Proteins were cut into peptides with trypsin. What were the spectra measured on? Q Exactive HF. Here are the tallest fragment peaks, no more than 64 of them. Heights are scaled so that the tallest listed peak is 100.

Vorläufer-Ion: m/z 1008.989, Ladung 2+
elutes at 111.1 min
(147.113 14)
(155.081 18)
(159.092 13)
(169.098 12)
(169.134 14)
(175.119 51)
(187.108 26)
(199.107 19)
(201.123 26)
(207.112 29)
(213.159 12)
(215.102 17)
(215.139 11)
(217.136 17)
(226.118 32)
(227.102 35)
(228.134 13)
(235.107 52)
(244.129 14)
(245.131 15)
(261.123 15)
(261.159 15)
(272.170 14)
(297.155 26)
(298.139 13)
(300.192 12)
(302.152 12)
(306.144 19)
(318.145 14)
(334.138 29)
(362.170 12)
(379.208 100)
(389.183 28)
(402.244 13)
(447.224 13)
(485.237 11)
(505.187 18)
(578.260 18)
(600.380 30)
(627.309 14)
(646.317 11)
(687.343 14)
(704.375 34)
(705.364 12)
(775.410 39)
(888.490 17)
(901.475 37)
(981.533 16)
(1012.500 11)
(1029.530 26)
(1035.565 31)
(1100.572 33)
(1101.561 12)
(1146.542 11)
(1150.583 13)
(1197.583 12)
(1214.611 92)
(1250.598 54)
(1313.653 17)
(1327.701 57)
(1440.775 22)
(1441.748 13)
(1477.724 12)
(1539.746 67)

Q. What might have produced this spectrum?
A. {"YAATAPEYDFIAPIDGFR": 0.99}

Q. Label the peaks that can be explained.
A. y1 175.119, a2 207.112, int AAT-18 226.118, b2 235.107, int AAT 244.129, int APE 298.139, b3 306.144, y3 379.208, b4-18 389.183, int DFIA 447.224, y6-17 687.343, y6 704.375, y7 775.410, y8 888.490, y9 1035.565, y10 1150.583, y11 1313.653, y13 1539.746

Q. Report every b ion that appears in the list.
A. b2 and b3.

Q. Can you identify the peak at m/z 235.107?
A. The peak at m/z 235.107 is assigned to b2, which represents the first 2 residues (YA), charge 1+.

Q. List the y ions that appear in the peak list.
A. y1, y3, y6, y7, y8, y9, y10, y11 and y13.